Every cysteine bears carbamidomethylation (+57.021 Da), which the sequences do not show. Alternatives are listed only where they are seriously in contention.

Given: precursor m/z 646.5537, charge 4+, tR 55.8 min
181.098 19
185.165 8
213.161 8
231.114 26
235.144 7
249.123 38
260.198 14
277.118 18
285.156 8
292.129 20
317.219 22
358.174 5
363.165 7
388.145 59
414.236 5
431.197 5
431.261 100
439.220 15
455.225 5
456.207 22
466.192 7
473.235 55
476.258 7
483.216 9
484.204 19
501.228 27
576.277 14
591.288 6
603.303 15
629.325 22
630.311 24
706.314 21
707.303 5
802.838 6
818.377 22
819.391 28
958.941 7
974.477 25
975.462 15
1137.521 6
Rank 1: EFVYQAIQHSDQYGVNQHYEK (90%)
Modified residues: none
Molecular formula: C116H163N31O37
Error: +1.2 ppm
Share of listed intensity explained: 20%
Cleavages seen: 7 of 20
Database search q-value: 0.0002
Protein: pyridoxal kinase (IGS65_008065, A0AAX1K207)
Location: 234-254
Organism: Streptococcus mutans
Order not fixed by the main ion series: E1-F2, V3-Q5, A6-Q12, G14-V15, N16-Q17, Y19-K21
Assignments: [(249.123, "a2+"), (277.118, "b2+"), (358.174, "b3-H2O+"), (439.220, "y3+"), (576.277, "y4+"), (818.377, "y6+"), (958.941, "y16++"), (974.477, "y8+"), (1137.521, "y9+")]

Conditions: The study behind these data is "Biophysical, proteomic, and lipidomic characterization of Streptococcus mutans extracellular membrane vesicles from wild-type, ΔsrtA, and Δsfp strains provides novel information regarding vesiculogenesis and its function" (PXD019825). Organism: Streptococcus mutans serotype C. Sample conditions: material: cytoplasmic membrane; medium: Terleckyj defined medium; genotype: sfp deletion. Protein digestion was performed with trypsin. Acquired on Q Exactive HF.